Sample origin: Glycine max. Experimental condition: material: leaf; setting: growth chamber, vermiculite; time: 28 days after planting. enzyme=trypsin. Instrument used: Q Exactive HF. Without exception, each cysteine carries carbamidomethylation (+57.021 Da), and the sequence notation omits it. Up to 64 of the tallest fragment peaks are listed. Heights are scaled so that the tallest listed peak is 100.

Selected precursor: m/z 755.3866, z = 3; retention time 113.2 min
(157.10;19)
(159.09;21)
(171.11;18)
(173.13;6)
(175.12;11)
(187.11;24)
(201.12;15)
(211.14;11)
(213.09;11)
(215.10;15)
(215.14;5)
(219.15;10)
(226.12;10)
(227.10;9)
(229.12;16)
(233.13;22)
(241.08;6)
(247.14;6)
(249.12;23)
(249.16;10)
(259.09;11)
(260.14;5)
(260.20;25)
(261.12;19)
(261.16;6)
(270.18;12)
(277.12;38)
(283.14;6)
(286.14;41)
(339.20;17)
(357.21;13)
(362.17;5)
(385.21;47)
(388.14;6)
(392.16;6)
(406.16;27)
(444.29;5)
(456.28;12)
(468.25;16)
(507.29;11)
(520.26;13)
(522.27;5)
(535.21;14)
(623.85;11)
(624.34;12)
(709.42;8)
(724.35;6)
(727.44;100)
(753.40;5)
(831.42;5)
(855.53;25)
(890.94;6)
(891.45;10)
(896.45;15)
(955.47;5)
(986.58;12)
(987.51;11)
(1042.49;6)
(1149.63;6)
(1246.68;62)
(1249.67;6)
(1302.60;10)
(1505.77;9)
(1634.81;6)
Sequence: VGLDVFEEEPYMKPGLAELK, probability 99%
PTMs: none
Formula: C104H162N22O32S
Precursor error: -2.9 ppm
Matched intensity: 53%
Cleavages seen: 10 of 19
Order not shown by the fragments: V1-G2, F6-E9, P14-E18, L19-K20
Fragment matches:
y2 260.20
y7 727.44
y8 855.53
y9 986.58
y10 1149.63
y11 1246.68
y11^2+ 623.85
y15^2+ 890.94
b2 157.10
b3 270.18
b4 385.21
y7-H2O 709.42
a4 357.21
internal GLD 286.14
internal PGLA 339.20
internal DVF 362.17
internal EEE 388.14
internal PYM 392.16
internal FEE 406.16
internal PGLAE 468.25
internal PYMK 520.26
internal FEEE 535.21
y11^2+ isotope 624.34
y15^2+ isotope 891.45